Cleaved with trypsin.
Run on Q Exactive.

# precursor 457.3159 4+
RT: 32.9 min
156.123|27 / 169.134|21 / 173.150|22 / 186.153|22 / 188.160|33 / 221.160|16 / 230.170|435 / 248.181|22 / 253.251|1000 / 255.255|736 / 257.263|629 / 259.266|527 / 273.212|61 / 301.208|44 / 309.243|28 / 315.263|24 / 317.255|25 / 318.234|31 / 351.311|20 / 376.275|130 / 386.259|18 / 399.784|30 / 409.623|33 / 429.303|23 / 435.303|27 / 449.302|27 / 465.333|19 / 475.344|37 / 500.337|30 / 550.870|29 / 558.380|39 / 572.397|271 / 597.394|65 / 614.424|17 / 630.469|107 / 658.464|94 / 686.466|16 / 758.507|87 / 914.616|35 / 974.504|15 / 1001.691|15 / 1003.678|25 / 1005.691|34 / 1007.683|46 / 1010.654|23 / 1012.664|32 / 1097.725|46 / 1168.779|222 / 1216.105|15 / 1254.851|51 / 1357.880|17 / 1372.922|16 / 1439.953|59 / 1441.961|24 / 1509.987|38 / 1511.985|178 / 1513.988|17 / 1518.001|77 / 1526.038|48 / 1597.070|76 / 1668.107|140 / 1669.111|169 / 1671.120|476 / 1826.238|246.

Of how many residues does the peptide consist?
The peptide has 9 residues.

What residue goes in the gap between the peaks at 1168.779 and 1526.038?
Gap 357.259: lysine (K) with a TMT 6/10/11-plex tag, residue mass 357.258.

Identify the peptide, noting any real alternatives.
[TMT6plex]-AK[TMT6plex]PAAK[TMT6plex]PVK[TMT6plex] (almost certain, 99%)

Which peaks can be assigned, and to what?
y1 at 376.275, y2 at 475.344, y3 at 572.397, y4^2 at 465.333, y7 at 1168.779, y8 at 1526.038, b1 at 301.208, b2 at 658.464, b5^2 at 449.302, b6 at 1254.851, a1 at 273.212, a2 at 630.469, parent at 1826.238, tag ion at 230.170

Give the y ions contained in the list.
y1, y2, y3, y4, y7 and y8.

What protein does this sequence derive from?
Histone H1 (His1, Q9AT23, Pisum sativum), residues 196 to 204; number of other genes with the same peptide: 3.

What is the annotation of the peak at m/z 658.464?
That peak, m/z 658.464, is b2: the first 2 residues (AK), charge 1+.

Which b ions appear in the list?
b1, b2, b5 and b6.